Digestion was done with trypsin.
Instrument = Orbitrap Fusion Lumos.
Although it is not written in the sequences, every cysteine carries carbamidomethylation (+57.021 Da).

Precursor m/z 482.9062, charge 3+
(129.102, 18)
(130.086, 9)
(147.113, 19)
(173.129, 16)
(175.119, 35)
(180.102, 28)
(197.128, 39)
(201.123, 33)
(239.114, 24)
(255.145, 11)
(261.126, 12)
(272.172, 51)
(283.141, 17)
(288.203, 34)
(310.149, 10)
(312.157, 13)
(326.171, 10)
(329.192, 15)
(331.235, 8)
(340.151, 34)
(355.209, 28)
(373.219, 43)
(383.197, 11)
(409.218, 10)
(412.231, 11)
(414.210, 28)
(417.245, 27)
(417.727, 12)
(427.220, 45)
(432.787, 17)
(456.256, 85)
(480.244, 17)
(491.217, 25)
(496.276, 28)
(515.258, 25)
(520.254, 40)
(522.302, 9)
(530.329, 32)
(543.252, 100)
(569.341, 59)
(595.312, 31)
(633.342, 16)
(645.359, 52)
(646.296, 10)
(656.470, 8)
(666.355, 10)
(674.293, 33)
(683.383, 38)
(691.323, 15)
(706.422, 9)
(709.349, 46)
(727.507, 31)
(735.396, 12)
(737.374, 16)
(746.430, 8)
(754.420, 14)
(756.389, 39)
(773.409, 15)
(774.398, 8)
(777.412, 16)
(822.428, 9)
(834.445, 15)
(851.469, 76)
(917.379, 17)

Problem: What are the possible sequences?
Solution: RQEEMQDLEIR (confidence 99%)

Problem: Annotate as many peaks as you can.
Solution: 175.119 [y1], 288.203 [y2], 414.210 [b3], 417.245 [y3], 515.258 [a4], 530.329 [y4], 543.252 [b4], 645.359 [y5], 646.296 [a5], 674.293 [b5], 756.389 [y6-NH3], 773.409 [y6], 917.379 [b7]
Probable co-eluting peptide: THAVIIALK/2 at m/z 483.31, with 147.113 [y1], 239.114 [b2], 310.149 [b3], 331.235 [y3], 409.218 [b4], 522.302 [b5], 656.470 [y6], 706.422 [b7], 727.507 [y7]